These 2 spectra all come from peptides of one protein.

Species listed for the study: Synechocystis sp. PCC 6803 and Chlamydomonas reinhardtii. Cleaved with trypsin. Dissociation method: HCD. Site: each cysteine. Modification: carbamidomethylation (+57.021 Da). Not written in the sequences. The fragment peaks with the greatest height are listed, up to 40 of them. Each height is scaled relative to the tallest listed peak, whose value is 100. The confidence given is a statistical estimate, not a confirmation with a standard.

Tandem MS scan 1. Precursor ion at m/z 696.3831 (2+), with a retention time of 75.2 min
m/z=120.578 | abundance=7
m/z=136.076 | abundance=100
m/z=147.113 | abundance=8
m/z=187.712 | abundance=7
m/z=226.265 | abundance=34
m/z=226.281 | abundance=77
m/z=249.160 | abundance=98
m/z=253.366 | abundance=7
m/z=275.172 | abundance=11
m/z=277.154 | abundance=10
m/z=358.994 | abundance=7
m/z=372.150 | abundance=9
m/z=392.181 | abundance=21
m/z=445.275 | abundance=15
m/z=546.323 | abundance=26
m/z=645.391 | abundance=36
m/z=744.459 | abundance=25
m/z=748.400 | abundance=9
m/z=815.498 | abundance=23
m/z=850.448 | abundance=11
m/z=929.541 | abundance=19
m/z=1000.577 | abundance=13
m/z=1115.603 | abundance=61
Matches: {"YIDANAVVTGLQK": 0.99}
Peak labels: y1 (147.11); y2 (275.17); y4 (445.28); y5 (546.32); y6 (645.39); y7 (744.46); y8 (815.50); y9 (929.54); y10 (1000.58); y11 (1115.60); b2 (277.15); b3 (392.18); a2 (249.16); DANA internal (372.15); immonium Y (136.08)

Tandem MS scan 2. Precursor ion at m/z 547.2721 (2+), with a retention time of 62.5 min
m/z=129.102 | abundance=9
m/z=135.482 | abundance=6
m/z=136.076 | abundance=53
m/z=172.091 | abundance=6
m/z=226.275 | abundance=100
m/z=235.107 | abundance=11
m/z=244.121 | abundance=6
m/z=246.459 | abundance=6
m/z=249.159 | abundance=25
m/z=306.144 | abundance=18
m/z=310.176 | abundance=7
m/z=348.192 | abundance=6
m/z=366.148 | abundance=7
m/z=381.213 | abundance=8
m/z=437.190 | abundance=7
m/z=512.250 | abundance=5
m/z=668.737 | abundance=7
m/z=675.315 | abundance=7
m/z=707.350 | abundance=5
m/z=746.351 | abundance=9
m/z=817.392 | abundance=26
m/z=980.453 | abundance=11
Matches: {"IYAAYMAYK": 0.99}
Peak labels: y2 (310.18); y3 (381.21); y4 (512.25); y5 (675.32); y6 (746.35); y7 (817.39); y8 (980.45); b3 (348.19); y1-18 (129.10); a2 (249.16); YA internal (235.11); YAA internal (306.14); AYM internal (366.15); immonium Y (136.08)

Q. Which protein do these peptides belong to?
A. Phosphate acetyltransferase (CHLRE_17g699000v5, A0A2K3CNT9, Chlamydomonas reinhardtii).

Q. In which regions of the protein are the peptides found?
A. IYAAYMAYK (158-166), YIDANAVVTGLQK (455-467).

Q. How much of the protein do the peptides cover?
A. Coverage: 22 of 816 residues, 3%.